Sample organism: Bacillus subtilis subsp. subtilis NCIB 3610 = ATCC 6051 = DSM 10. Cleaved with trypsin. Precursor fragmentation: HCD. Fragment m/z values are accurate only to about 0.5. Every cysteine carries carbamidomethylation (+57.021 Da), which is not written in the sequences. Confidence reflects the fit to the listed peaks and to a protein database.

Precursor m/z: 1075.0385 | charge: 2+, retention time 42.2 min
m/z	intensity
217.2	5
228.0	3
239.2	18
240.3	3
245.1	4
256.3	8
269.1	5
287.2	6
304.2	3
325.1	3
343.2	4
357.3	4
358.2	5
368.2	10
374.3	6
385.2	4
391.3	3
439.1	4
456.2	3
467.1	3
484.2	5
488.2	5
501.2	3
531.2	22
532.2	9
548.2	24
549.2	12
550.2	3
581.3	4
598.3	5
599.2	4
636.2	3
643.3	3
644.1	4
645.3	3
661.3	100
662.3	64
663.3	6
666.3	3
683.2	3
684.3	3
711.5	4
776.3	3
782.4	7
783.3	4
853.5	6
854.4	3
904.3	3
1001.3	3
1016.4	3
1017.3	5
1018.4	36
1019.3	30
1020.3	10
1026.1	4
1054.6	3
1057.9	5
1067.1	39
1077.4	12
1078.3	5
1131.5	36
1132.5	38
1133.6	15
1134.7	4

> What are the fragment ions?
| m/z | ion |
|---|---|
| 304.2 | y2 +ER |
| 548.2 | y4 +PF |
| 661.3 | y5 +L |
| 776.3 | y6 +D |
| 904.3 | y7 +Q |
| 1018.4 | y8 +N |
| 684.3 | y11²⁺ +AYD |
| 256.3 | b2 +VR |
| 385.2 | b3 +E |
| 484.2 | b4 +V |
| 598.3 | b5 +N |
| 711.5 | b6 +L |
| 782.4 | b7 +A |
| 853.5 | b8 +A |
| 1131.5 | b10 +YD |
| 531.2 | y4-NH3 |
| 643.3 | y5-H2O |
| 239.2 | b2-NH3 |
| 368.2 | b3-NH3 |
| 581.3 | b5-NH3 |
| 228.0 | a2 |
| 456.2 | a4 |
| 532.2 | y4-NH3+i |
| 549.2 | y4+i |
| 783.3 | b7+i |
| 854.4 | b8+i |

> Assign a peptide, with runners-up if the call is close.
VREVNLAAYDNQDLPFER [very high, 99%]

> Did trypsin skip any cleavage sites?
1; cleavage was missed after R2.

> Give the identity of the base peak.
m/z 661.3 is assigned as y5, that is, the last 5 residues (LPFER), charge 1+.

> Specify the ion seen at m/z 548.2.
Peak m/z 548.2 -> y4: the last 4 residues (PFER), charge 1+.

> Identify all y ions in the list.
y2, y4, y5, y6, y7, y8 and y11.